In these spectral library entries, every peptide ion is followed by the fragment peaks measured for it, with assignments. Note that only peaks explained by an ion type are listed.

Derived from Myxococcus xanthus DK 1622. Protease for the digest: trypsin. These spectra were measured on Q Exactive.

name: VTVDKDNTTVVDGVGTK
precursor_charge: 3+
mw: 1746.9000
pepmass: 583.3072
mz_values: [129.102, 130.086, 147.113, 173.128, 183.113, 201.123, 248.161, 272.124, 282.180, 287.171, 305.182, 343.198, 371.193, 404.249, 458.224, 461.273, 478.739, 559.274, 576.300, 667.351, 675.368, 724.869, 765.888, 774.443, 873.433, 875.483, 956.466, 957.460, 976.522, 1205.611]
intensity_values: [51, 10, 16, 100, 17, 67, 11, 17, 7, 6, 41, 7, 6, 10, 12, 54, 7, 9, 91, 7, 91, 11, 6, 33, 4, 20, 7, 9, 10, 7]
ann: ["y1-18", "y1-17", "y1", "a2", "b2-18", "b2", "y2", "VDG internal", "b3-18", "y3-18", "y3", "VDK internal", "VVDG internal", "y4", "VDKD internal", "y5", "b9-18^2", "y6-17", "y6", "y13^2", "y7", "y14^2", "y15-17^2", "y8", "b8", "y9", "b9-18", "b9-17", "y10", "y12"]
Posterior probability: 99%

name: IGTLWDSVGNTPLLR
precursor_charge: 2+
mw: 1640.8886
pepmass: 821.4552
mz_values: [159.076, 159.091, 171.113, 175.119, 187.144, 197.128, 215.139, 216.098, 244.165, 254.150, 272.159, 288.203, 300.171, 302.113, 357.250, 367.234, 385.247, 389.144, 458.239, 481.313, 498.341, 543.328, 553.315, 571.330, 599.389, 668.344, 686.351, 713.432, 727.390, 770.452, 812.441, 869.521, 956.552, 1053.572, 1054.555, 1071.579, 1239.647, 1257.660, 1370.747]
intensity_values: [5, 29, 16, 40, 14, 4, 12, 8, 5, 57, 62, 7, 11, 7, 17, 18, 8, 4, 10, 5, 34, 6, 5, 8, 13, 5, 6, 13, 7, 88, 4, 26, 71, 5, 5, 100, 5, 93, 8]
ann: ["GT internal", "imm(W)", "b2", "y1", "TL-28 internal", "TL-18 internal", "TL internal", "NT internal", "a3", "b3-18", "b3", "y2", "LW internal", "WD internal", "a4", "b4-18", "b4", "WDS internal", "GTLW internal", "y4-17", "y4", "a5", "b5-18", "b5", "y5", "b6-18", "b6", "y6", "y13-18^2", "y7", "parent-18^2", "y8", "y9", "y10-18", "y10-17", "y10", "y11-18", "y11", "y12"]
Posterior probability: 99%

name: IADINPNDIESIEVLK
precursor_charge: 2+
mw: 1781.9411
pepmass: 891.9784
mz_values: [129.102, 130.087, 147.113, 157.134, 183.113, 185.129, 187.071, 200.139, 201.123, 212.103, 228.134, 229.118, 260.196, 272.161, 282.145, 300.155, 327.130, 343.161, 359.267, 385.244, 395.231, 413.239, 414.199, 440.211, 488.308, 499.286, 510.255, 527.281, 569.256, 601.392, 628.839, 656.293, 677.350, 685.862, 688.424, 817.464, 930.554, 1045.573, 1142.601, 1159.622, 1238.662, 1239.641, 1256.672, 1352.703, 1353.692, 1370.718, 1483.809, 1598.831]
intensity_values: [6, 4, 9, 9, 14, 20, 2, 5, 30, 9, 19, 13, 9, 2, 3, 100, 9, 10, 5, 24, 1, 8, 18, 6, 12, 4, 6, 10, 9, 5, 19, 3, 1, 3, 12, 14, 10, 9, 1, 12, 3, 3, 93, 2, 5, 33, 3, 4]
ann: ["y1-18", "y1-17", "y1", "a2", "SI-18 internal", "b2", "AD internal", "IN-28 internal", "SI internal", "NP internal", "IN internal", "DI internal", "y2", "a3", "b3-18", "b3", "PND internal", "DIN internal", "y3", "a4", "b4-18", "b4", "ADIN internal", "DINP internal", "y4", "a5", "b5-17", "b5", "PNDIE internal", "y5", "y11^2", "PNDIES internal", "y12-17^2", "y12^2", "y6", "y7", "y8", "y9", "y10-17", "y10", "y11-18", "y11-17", "y11", "y12-18", "y12-17", "y12", "y13", "y14"]
Posterior probability: 99%